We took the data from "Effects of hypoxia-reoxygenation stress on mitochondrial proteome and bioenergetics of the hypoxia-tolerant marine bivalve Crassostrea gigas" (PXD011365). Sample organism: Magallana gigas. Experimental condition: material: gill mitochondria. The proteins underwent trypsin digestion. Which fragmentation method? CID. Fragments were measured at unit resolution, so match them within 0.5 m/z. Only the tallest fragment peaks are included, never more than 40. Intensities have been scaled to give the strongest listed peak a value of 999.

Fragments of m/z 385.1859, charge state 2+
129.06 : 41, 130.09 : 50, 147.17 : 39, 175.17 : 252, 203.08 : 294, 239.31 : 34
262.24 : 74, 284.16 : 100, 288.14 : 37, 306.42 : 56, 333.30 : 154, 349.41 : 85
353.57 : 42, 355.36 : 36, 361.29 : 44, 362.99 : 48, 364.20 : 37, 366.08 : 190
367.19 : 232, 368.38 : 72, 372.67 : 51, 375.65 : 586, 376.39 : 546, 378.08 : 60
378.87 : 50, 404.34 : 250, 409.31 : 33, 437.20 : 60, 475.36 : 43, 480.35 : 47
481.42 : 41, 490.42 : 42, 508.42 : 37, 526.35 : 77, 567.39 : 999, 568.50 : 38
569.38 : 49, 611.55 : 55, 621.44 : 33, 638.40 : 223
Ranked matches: {"MAYAASR": 0.98}
PTMs: none | Formula: C32H52N10O10S | Backbone bonds with an ion: 5 of 6 | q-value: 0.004 | Order not shown by the fragments: S6-R7
Annotated peaks: 175.17 y1+ or a2+ | 203.08 b2+ | 262.24 y2+ | 284.16 y5++ | 333.30 y3+ | 366.08 b3+ | 376.39 precursor-H2O++ | 404.34 y4+ | 437.20 b4+ | 508.42 b5+ | 567.39 y5+ | 568.50 y5+ isotope | 621.44 y6-NH3+ | 638.40 y6+